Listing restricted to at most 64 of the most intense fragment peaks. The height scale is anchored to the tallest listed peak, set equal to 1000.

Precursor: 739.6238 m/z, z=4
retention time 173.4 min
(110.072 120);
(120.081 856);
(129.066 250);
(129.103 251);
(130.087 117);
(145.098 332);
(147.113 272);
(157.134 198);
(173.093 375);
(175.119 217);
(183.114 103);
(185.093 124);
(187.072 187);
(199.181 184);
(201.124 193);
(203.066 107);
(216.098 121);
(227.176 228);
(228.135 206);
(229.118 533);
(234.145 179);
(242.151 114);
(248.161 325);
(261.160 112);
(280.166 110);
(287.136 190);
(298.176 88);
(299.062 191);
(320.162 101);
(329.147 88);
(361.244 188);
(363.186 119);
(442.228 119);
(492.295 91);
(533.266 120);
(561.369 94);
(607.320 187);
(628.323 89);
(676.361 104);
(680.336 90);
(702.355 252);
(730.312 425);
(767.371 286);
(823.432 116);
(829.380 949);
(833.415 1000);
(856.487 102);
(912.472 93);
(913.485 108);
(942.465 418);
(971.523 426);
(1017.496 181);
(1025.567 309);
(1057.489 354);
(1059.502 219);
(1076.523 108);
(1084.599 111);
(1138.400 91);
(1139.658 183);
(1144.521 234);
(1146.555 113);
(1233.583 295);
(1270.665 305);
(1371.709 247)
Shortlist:
  GAGGSREDVLDSQALQTGELDSAHSLLTK: 0.99
PTMs: none; Elemental formula: C122H203N37O48; Source protein: Formin-2 (FMN2, Q9NZ56); Protein's organism: Homo sapiens; Observed mass: 2954.466 Da
Peak labels:
110.072  imm. H
129.066  b2
129.103  y1-18
130.087  y1-17
147.113  y1
248.161  y2
287.136  int(SQA)
361.244  y3
607.320  y11^2
730.312  b8
829.380  b9
856.487  y8
942.465  b10
971.523  y9
1057.489  b11
1084.599  y10
1144.521  b12
1270.665  y12
1371.709  y13

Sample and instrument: organism=Homo sapiens. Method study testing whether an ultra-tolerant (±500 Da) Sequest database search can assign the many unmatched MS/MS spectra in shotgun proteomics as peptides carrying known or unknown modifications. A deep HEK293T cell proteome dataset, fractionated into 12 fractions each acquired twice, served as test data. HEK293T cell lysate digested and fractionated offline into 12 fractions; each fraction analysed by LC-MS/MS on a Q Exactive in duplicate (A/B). Conditions of this sample: strain: HEK293T; material: cells; method: Q Exactive, data-dependent MS/MS. Enzymatic digestion was performed using trypsin. Acquired with HCD fragmentation.